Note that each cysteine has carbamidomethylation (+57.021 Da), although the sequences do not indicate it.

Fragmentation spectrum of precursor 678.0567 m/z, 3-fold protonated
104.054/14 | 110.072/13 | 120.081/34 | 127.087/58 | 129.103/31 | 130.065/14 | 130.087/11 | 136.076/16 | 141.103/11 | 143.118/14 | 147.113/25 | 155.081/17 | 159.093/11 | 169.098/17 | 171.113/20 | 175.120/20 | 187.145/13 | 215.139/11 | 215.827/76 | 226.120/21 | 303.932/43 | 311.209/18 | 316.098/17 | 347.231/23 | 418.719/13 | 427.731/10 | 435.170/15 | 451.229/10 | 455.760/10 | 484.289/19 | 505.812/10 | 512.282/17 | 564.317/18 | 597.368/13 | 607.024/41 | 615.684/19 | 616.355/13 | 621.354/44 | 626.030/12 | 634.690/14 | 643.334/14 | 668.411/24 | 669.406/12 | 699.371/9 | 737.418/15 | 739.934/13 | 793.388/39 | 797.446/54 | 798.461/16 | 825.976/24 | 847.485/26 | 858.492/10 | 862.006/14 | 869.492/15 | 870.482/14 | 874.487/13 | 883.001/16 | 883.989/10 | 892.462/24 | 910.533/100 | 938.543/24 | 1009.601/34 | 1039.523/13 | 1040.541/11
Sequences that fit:
#1 IGPASQGLQK(+43.01)VLEALHSIK, 80%
Fragment annotation: 110.072 [immonium H]; 129.103 [y1-H2O]; 130.087 [y1-NH3]; 143.118 [a2]; 147.113 [y1]; 171.113 [b2]; 226.120 [GPA internal]; 347.231 [y3]; 451.229 [EALH internal]; 484.289 [y4]; 512.282 [b10++]; 597.368 [y5]; 621.354 [y17+++]; 668.411 [y6]; 739.934 [y13++]; 797.446 [y7]; 847.485 [y15++]; 874.487 [y16-NH3++]; 883.001 [y16++]; 910.533 [y8]; 1009.601 [y9]

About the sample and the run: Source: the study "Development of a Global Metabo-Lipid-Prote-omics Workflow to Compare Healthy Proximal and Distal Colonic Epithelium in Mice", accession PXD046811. Organism of origin: Mus musculus. Sample conditions: genotype: wild type; health: healthy. The protease here was trypsin. Data were collected with HCD fragmentation on Q Exactive HF-X.